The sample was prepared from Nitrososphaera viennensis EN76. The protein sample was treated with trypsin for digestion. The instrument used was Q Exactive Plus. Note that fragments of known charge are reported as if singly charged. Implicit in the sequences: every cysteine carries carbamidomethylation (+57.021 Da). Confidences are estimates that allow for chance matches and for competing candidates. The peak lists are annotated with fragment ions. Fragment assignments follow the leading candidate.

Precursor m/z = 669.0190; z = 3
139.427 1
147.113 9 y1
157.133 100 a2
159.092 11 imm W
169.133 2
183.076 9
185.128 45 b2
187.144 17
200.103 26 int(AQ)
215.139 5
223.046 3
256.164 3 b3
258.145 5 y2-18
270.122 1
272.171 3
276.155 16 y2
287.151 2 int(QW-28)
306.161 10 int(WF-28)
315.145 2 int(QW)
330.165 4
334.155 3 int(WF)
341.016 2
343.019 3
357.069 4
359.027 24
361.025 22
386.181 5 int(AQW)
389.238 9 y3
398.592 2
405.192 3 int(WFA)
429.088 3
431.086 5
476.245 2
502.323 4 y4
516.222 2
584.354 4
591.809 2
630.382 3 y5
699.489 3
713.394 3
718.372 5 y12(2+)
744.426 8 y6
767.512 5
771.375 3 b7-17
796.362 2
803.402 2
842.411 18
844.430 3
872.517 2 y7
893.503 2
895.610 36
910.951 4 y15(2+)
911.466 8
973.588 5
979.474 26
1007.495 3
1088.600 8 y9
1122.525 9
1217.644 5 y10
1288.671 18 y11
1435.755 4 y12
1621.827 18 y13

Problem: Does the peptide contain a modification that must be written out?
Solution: No modification to report.

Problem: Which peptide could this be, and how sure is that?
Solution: AIAQWFAEDTKNQIIEK (confident, 99%)

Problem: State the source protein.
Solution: Uncharacterized protein (NVIE_014020, A0A060HR35), residues 73 to 89.

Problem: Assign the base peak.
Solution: The m/z 157.133 peak is a2, meaning the first 2 residues (AI), charge 1+, minus CO.